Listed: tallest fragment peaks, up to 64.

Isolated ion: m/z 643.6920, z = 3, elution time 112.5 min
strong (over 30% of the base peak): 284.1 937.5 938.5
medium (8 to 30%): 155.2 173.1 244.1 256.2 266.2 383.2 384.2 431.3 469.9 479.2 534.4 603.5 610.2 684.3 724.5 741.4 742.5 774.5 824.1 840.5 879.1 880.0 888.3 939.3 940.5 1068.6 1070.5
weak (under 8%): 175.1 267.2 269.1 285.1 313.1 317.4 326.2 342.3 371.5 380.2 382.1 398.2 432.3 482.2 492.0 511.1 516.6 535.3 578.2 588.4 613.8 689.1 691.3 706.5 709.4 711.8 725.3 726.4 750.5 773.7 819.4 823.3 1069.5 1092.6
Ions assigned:
| m/z | ion |
|---|---|
| 937.5 | y9 |
| 938.5 | y9 iso1 |
| 284.1 | b2 |
| 741.4 | y7 |
| 1068.6 | y10 |
| 431.3 | b7 2+ |
| 266.2 | b2-H2O |
| 684.3 | y6 |
| 840.5 | y8 |
| 603.5 | y11 2+ |
| 256.2 | a2 |
| 724.5 | y13 2+ or b6 |
| 383.2 | b3 |
| 1069.5 | y10 iso1 |
| 706.5 | b6-H2O |
| 482.2 | b4 |
| 175.1 | y1 |
Sequence: [Acetyl]-LQVVLEHMPVGPDAILR
Probability correct: 70%

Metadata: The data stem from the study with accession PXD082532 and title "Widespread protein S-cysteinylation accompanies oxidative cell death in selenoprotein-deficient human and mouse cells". Species listed for the study: Homo sapiens and Mus musculus. Sample conditions: extract: in-gel tryptic digest. Protease for the digest: trypsin. Spectra were acquired by HCD fragmentation; the instrument was Orbitrap Fusion Lumos. Fragment m/z values are accurate only to about 0.5.